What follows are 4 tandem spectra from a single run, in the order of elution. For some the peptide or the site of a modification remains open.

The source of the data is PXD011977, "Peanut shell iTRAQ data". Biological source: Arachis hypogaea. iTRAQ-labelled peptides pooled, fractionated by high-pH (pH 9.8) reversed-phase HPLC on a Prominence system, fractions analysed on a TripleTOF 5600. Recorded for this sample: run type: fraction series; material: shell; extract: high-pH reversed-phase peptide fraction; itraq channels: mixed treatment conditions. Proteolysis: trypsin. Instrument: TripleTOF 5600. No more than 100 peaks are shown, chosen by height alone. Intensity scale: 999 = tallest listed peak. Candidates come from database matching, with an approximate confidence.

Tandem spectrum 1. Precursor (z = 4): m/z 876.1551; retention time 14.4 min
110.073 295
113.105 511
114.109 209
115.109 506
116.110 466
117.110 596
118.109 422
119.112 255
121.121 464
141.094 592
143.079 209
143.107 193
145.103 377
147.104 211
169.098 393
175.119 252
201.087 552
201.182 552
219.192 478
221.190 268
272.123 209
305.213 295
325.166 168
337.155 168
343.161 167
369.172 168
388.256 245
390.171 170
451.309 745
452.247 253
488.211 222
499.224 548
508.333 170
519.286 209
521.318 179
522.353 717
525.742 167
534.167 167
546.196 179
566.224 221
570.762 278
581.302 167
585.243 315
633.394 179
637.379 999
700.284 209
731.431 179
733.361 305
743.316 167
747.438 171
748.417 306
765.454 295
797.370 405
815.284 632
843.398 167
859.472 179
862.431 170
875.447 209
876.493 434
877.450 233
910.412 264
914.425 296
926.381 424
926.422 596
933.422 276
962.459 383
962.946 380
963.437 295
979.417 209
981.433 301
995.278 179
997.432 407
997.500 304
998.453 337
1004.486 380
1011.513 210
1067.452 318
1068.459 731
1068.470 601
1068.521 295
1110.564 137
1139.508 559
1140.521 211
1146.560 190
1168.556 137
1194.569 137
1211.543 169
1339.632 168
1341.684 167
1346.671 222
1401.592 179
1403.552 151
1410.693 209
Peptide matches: {"[iTRAQ8plex]-M[Oxidation]ETDEAAAAEAPAPPSSTDNDVN[Deamidated]MQDAK[iTRAQ8plex]": 0.70, "[iTRAQ8plex]-M[Oxidation]ETDEAAAAEAPAPPSSTDNDVNMQ[Deamidated]DAK[iTRAQ8plex]": 0.15}
The doubt is over which residue is modified.
Precursor neutral mass: 3500.591 Da
Peaks accounted for (top candidate):
- y1+, 451.309
- y2+, 522.353
- y3+, 637.379
- y4+, 765.454
- y6+, 1011.513
- y7+, 1110.564
- y9+, 1339.632
- y15++, 962.459
- b1+, 452.247
- b4+, 797.370
- b5+, 926.422
- b6+, 997.432
- b7+, 1068.470
- b8+, 1139.508
- y4-H2O+, 747.438
- y4-NH3+, 748.417
- b4-CH4SO+, 733.361
- b6-H2O+, 979.417
- b7-CH4SO+, 1004.486
- b9-CH4SO+, 1146.560
- int. EAA, 272.123
- int. EAAA, 343.161
- cleaved tag, 305.213
- reporter, 113.105
- reporter, 114.109
- reporter, 115.109
- reporter, 116.110
- reporter, 117.110
- reporter, 118.109
- reporter, 119.112
- reporter, 121.121

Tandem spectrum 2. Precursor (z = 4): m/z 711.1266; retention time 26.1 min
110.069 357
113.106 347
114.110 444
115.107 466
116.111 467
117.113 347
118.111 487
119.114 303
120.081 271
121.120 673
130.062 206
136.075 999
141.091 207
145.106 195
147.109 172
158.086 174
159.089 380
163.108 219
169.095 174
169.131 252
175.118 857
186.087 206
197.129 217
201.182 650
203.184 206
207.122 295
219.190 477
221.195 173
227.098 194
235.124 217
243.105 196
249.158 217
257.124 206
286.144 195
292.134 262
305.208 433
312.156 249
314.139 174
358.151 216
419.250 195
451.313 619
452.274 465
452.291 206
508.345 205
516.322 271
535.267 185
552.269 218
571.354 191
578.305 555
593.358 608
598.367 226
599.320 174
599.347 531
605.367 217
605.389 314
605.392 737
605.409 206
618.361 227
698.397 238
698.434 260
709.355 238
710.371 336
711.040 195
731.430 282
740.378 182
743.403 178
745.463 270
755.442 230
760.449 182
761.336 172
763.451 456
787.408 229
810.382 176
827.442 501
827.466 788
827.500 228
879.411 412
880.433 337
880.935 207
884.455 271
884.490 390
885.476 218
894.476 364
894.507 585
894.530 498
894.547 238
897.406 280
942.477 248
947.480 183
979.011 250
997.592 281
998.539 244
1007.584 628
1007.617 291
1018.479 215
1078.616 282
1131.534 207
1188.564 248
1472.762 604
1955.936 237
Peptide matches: {"[iTRAQ8plex]-FFVGEPVWTPYNRPHDHLPAR isolated at M+2": 0.99}
PTMs: an iTRAQ 8-plex tag on the N-terminus
Formula: C127[13C]7H191N36[15N]O32
Precursor neutral mass: 2840.477 Da (M+2 peak)
Residues whose order the peaks leave open: V3-G4, P6-V7, P10-R13, P14-D16, H17-A20
Peaks accounted for:
- y1+, 175.118
- y5+, 593.358
- y8+, 942.477
- y12+, 1472.762
- y13++, 787.408
- y14++, 880.433
- b1+, 452.274
- b2+, 599.347
- b4+, 755.442
- b5+, 884.490
- y7-H2O+, 827.442
- a2+, 571.354
- immonium H, 110.069
- immonium Y, 136.075
- immonium W, 159.089
- reporter, 113.106
- reporter, 114.110
- reporter, 115.107
- reporter, 116.111
- reporter, 117.113
- reporter, 118.111
- reporter, 119.114
- reporter, 121.120
- y14++ 13C, 880.935

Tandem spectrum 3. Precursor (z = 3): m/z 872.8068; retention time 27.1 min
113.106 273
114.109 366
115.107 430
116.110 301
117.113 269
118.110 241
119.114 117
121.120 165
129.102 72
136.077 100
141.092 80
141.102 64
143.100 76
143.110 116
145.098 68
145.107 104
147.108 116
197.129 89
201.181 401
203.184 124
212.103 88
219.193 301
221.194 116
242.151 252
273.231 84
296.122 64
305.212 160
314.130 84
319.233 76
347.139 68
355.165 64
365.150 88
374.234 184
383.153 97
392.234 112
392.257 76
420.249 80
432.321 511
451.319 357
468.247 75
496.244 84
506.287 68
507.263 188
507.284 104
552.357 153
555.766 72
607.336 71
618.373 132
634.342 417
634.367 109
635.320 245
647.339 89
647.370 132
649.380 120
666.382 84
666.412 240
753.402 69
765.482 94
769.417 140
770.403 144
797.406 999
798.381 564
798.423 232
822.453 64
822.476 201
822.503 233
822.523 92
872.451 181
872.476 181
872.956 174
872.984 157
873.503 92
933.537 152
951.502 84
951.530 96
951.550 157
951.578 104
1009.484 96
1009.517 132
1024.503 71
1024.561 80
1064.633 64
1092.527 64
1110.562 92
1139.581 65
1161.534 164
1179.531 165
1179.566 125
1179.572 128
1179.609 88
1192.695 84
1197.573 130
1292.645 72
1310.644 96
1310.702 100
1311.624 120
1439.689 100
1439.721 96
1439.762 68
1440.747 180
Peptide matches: {"[iTRAQ8plex]-SNQYPN[Deamidated]TSLIQIEGVNTK[iTRAQ8plex] isolated at M+1": 0.90}
PTMs: an iTRAQ 8-plex tag on the N-terminus, deamidation on N6 and an iTRAQ 8-plex tag on K18
Formula: C100[13C]14H187N29[15N]2O38
Precursor neutral mass: 2615.399 Da (M+1 peak)
Residues whose order the peaks leave open: S1-N2, P5-N6
Peaks accounted for:
- y1+, 451.319
- y2+, 552.357
- y3+, 666.412
- y4+, 765.482
- y5+, 822.503
- y6+, 951.550
- y7+, 1064.633
- y8+, 1192.695
- b2+, 506.287
- b3+, 634.342
- b4+, 797.406
- b6+, 1009.484
- b7+, 1110.562
- b8+, 1197.573
- b9+, 1310.644
- y3-NH3+, 649.380
- y4-H2O++, 374.234
- y6-H2O+, 933.537
- b7-H2O+, 1092.527
- b8-H2O+, 1179.566
- b9-H2O+, 1292.645
- a4+, 769.417
- p+++, 872.476
- immonium Y, 136.077
- cleaved tag, 305.212
- reporter, 113.106
- reporter, 114.109
- reporter, 115.107
- reporter, 116.110
- reporter, 117.113
- reporter, 118.110
- reporter, 119.114
- reporter, 121.120

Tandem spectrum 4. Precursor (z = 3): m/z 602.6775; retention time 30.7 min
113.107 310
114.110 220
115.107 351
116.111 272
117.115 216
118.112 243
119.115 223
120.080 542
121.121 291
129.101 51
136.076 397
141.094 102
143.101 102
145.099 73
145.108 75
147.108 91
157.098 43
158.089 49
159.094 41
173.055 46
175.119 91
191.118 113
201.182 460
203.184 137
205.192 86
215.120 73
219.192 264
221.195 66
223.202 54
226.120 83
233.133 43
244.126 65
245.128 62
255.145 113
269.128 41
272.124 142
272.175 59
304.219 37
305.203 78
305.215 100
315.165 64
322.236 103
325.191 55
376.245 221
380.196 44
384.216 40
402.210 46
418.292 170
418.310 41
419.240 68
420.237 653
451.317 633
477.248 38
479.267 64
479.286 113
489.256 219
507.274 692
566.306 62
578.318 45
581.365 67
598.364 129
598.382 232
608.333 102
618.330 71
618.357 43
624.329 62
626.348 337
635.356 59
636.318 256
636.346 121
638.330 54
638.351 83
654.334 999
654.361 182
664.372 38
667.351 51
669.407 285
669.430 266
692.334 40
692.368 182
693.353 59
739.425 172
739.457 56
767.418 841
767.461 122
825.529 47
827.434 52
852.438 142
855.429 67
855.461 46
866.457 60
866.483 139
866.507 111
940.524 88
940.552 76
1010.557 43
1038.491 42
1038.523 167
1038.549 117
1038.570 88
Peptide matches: {"[iTRAQ8plex]-DSFLVN[Deamidated]GVAFK[iTRAQ8plex]": 0.90}
PTMs: an iTRAQ 8-plex tag on the N-terminus, deamidation on N6 and an iTRAQ 8-plex tag on K11
Formula: C70[13C]14H132N18[15N]2O23
Precursor neutral mass: 1805.011 Da
Residues whose order the peaks leave open: none
Peaks accounted for:
- y1+, 451.317
- y2+, 598.382
- y3+, 669.430
- y5+, 825.529
- y6+, 940.552
- b1+, 420.237
- b2+, 507.274
- b3+, 654.334
- b4+, 767.418
- b5+, 866.483
- b7+, 1038.549
- y2-NH3+, 581.365
- b2-H2O+, 489.256
- b3-H2O+, 636.318
- a2+, 479.286
- a3+, 626.348
- a4+, 739.425
- int. GV-CO, 129.101
- int. GV, 157.098
- int. N[Deamidated]G, 173.055
- int. VN[Deamidated]G, 272.124
- reporter, 113.107
- reporter, 114.110
- reporter, 115.107
- reporter, 116.111
- reporter, 117.115
- reporter, 118.112
- reporter, 119.115
- reporter, 121.121